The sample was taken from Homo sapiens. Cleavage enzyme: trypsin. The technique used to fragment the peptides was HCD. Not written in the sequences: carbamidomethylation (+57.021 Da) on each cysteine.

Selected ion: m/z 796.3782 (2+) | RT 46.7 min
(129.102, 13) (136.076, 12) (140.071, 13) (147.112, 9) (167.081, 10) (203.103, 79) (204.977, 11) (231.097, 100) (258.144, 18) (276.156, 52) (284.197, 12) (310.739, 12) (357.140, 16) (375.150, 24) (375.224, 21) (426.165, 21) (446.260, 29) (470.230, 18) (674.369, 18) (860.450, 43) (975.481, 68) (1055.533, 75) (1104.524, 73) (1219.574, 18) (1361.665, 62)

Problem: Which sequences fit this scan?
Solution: TEGSLEDWDIAVQ(deam)K - high

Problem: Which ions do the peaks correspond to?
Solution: 147.112 y1; 276.156 y2; 375.224 y3; 446.260 y4; 674.369 y6; 860.450 y7; 975.481 y8; 1104.524 y9; 1361.665 y12; 231.097 b2; 375.150 b4; 129.102 y1-H2O; 258.144 y2-H2O; 357.140 b4-H2O; 470.230 b5-H2O; 203.103 a2; 284.197 int IAV

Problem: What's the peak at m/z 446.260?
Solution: The signal at m/z 446.260 corresponds to y4, namely the last 4 residues (AVQK), charge 1+.